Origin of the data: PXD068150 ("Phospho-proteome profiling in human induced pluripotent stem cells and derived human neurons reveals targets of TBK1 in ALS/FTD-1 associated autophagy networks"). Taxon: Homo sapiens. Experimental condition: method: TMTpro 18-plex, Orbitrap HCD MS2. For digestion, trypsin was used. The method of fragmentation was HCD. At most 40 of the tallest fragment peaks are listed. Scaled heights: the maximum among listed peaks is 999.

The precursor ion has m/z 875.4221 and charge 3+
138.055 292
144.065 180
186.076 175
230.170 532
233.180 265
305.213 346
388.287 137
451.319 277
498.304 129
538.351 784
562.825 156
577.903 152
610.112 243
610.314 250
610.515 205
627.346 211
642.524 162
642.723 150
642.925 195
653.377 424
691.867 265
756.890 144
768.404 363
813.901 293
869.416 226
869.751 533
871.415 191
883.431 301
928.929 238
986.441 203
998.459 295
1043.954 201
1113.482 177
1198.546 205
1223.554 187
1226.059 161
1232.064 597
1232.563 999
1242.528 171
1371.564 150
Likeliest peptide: [+304.2071]-K[+304.2071]EEEEEEDDDDDSK[+304.2071]
Conf.: 99%
Lower-ranked matches: none in contention
Mass error: +0.1 ppm; Intensity explained: 53%; Bonds covered: 11 of 13; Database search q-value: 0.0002; Measured neutral mass: 2623.244 Da; Residues the ladder does not order: K1-E3
Assigned peaks:
138.055 292 [none]
144.065 180 [none]
186.076 175 [none]
230.170 532 [none]
233.180 265 [none]
305.213 346 [intact tag]
388.287 137 [none]
451.319 277 [y1]
498.304 129 [b3++]
538.351 784 [y2]
562.825 156 [b4++]
577.903 152 [none]
610.112 243 [none]
610.314 250 [none]
610.515 205 [none]
627.346 211 [b5++]
642.524 162 [none]
642.723 150 [none]
642.925 195 [none]
653.377 424 [y3]
691.867 265 [b6++]
756.890 144 [none]
768.404 363 [y4]
813.901 293 [b8++]
869.416 226 [precursor-H2O+++]
869.751 533 [precursor-NH3+++]
871.415 191 [b9++]
883.431 301 [y5]
928.929 238 [b10++]
986.441 203 [b11++]
998.459 295 [y6]
1043.954 201 [b12++]
1113.482 177 [y7]
1198.546 205 [none]
1223.554 187 [none]
1226.059 161 [none]
1232.064 597 [none]
1232.563 999 [none]
1242.528 171 [y8]
1371.564 150 [y9]